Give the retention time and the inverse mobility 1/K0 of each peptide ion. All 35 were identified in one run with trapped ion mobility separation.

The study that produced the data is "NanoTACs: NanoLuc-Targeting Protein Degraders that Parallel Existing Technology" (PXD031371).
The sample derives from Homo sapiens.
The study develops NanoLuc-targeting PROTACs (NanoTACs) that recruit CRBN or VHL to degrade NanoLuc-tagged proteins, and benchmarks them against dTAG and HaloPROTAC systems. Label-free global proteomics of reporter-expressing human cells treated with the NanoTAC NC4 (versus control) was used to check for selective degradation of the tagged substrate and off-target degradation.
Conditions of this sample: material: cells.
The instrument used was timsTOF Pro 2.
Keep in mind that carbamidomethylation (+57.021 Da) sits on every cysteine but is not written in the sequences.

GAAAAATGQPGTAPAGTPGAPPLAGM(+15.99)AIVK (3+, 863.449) RT 73.7 min; 1/K0 = 1.102
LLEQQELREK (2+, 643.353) RT 40.7 min; 1/K0 = 0.950
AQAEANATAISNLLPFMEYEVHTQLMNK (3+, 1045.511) RT 111.1 min; 1/K0 = 1.114
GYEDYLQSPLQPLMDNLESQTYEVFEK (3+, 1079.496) RT 116.9 min; 1/K0 = 1.053
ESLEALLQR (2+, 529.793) RT 78.3 min; 1/K0 = 0.846
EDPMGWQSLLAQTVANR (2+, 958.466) RT 104.4 min; 1/K0 = 1.128
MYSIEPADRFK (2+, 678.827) RT 58.8 min; 1/K0 = 0.962
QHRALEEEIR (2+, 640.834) RT 40.8 min; 1/K0 = 0.920
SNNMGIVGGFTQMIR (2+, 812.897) RT 95.5 min; 1/K0 = 1.019
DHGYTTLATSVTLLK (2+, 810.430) RT 82.6 min; 1/K0 = 1.065
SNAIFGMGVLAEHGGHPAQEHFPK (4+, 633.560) RT 74.1 min; 1/K0 = 0.936
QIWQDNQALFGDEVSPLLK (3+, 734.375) RT 103.4 min; 1/K0 = 0.953
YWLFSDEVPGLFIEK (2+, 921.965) RT 112.1 min; 1/K0 = 1.126
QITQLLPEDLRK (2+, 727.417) RT 70.1 min; 1/K0 = 1.001
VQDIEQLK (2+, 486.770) RT 44.4 min; 1/K0 = 0.815
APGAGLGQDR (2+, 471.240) RT 15.1 min; 1/K0 = 0.779
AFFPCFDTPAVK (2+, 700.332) RT 91.9 min; 1/K0 = 0.964
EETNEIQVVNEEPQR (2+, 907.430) RT 56.0 min; 1/K0 = 1.048
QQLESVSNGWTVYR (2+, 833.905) RT 75.0 min; 1/K0 = 1.038
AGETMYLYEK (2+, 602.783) RT 56.1 min; 1/K0 = 0.897
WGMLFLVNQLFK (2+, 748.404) RT 116.6 min; 1/K0 = 1.000
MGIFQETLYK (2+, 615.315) RT 82.5 min; 1/K0 = 0.905
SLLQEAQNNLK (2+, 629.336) RT 67.3 min; 1/K0 = 0.925
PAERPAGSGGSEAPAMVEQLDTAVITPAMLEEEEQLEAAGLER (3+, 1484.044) RT 110.9 min; 1/K0 = 1.230
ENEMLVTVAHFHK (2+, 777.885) RT 63.1 min; 1/K0 = 1.057
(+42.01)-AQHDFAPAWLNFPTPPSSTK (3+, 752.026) RT 102.3 min; 1/K0 = 0.895
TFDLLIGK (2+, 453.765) RT 81.4 min; 1/K0 = 0.792
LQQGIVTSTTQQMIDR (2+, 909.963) RT 72.5 min; 1/K0 = 1.083
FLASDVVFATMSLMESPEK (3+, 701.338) RT 115.8 min; 1/K0 = 0.941
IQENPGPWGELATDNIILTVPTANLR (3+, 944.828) RT 109.7 min; 1/K0 = 1.035
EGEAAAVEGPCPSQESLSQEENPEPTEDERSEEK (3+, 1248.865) RT 62.5 min; 1/K0 = 1.081
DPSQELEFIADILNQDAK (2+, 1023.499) RT 116.3 min; 1/K0 = 1.164
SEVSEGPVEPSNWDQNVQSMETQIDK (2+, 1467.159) RT 92.9 min; 1/K0 = 1.341
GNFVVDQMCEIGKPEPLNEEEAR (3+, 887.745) RT 87.4 min; 1/K0 = 0.965
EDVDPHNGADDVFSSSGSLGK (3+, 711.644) RT 65.3 min; 1/K0 = 0.859